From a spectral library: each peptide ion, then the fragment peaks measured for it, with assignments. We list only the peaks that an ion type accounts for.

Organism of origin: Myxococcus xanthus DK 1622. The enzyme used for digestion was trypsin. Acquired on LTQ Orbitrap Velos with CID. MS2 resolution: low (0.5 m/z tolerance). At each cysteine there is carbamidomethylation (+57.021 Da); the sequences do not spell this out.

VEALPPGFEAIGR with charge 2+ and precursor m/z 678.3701
<pre>
229.1; 8% [b2]
300.1; 19% [b3]
385.3; 12% [a4]
395.4; 2% [b4-H2O]
413.3; 19% [b4]
414.2; 4% [b4 isotope]
472.5; 44% [y9(2+)]
510.3; 2% [b5]
529.1; 3% [y10(2+)]
669.4; 10% [p-H2O(2+)]
749.7; 2% [y7]
846.7; 5% [y8]
943.6; 100% [y9]
944.7; 39% [y9 isotope]
1056.8; 3% [y10]
1124.9; 2% [b11]
1127.7; 5% [y11]
1128.8; 3% [y11 isotope]
</pre>
P(correct): 99%

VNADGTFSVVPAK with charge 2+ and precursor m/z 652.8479
<pre>
315.2; 100% [y3]
414.5; 43% [y4]
537.4; 14% [y11-H2O(2+)]
600.3; 35% [y6]
601.3; 15% [y6 isotope]
643.7; 56% [p-H2O(2+)]
705.4; 15% [b7]
747.5; 38% [y7]
873.5; 14% [b9-H2O]
905.5; 30% [y9]
990.5; 66% [b10]
991.5; 30% [b10 isotope]
1020.5; 36% [y10]
1091.6; 52% [y11]
1092.7; 18% [y11 isotope]
</pre>
P(correct): 99%